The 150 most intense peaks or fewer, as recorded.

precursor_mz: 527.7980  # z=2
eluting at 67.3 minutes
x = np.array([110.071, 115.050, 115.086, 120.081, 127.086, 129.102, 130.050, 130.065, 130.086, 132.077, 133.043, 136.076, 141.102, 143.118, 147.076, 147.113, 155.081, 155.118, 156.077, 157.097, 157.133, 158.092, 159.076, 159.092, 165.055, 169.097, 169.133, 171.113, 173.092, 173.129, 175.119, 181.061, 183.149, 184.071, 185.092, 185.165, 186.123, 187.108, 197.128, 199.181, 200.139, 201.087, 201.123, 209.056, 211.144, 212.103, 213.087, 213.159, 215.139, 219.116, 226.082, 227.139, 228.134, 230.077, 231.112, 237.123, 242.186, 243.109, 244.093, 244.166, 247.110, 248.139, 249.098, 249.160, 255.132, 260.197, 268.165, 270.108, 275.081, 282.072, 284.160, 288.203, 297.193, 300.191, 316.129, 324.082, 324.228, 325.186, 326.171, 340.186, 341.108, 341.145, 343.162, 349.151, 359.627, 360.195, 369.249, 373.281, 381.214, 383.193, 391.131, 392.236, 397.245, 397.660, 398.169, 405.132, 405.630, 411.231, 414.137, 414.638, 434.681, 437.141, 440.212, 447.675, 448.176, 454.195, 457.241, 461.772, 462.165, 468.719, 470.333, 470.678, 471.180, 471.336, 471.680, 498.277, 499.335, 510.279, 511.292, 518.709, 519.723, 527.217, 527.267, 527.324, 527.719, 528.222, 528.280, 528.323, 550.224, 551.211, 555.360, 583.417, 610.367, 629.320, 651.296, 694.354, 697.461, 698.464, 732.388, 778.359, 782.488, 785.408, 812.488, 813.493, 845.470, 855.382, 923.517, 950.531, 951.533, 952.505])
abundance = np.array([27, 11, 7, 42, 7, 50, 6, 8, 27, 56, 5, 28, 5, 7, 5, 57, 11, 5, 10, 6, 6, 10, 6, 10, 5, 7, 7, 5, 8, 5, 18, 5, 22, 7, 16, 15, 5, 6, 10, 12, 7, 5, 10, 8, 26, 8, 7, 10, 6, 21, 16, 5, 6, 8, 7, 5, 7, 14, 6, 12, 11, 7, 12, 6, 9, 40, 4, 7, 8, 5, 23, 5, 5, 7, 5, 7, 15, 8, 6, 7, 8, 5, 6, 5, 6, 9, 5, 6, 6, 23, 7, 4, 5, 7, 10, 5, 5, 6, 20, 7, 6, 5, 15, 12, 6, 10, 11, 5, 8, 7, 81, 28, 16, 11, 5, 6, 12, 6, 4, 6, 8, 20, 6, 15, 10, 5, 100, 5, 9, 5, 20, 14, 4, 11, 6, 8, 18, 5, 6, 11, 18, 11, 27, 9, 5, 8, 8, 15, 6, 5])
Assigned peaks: 129.102 [y1-H2O], 130.086 [y1-NH3], 147.113 [y1], 226.082 [b2-NH3], 242.186 [y2-H2O], 243.109 [b2], 260.197 [y2], 324.228 [int. LPI], 325.186 [int. NLP], 341.108 [b3-NH3], 343.162 [int. DNL], 373.281 [y3], 440.212 [int. DNLP], 461.772 [y8-H2O 2+], 470.333 [y4], 471.336 [y4 isotope], 583.417 [y5], 697.461 [y6], 698.464 [y6 isotope], 812.488 [y7], 813.493 [y7 isotope], 923.517 [y8-NH3]
Candidate: NQDNLPILK (0.99)
Chemical formula: C46H79N13O15; Precursor error: -0.4 ppm; Bonds covered: 7 of 8; Protein: Sodium/potassium-transporting ATPase subunit alpha-1 (ATP1A1, Q08DA1); Protein's organism: Bos taurus; Precursor neutral mass: 1053.581 Da; Cleavage: one end was not made by the enzyme; Order not shown by the fragments: N1-Q2

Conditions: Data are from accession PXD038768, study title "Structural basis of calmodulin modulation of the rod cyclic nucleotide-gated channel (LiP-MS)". The sample comes from Bos taurus. Experimental condition: material: rod outer segment membranes. Digestion: trypsin. Note that the data were acquired on Orbitrap Exploris 480 with HCD fragmentation.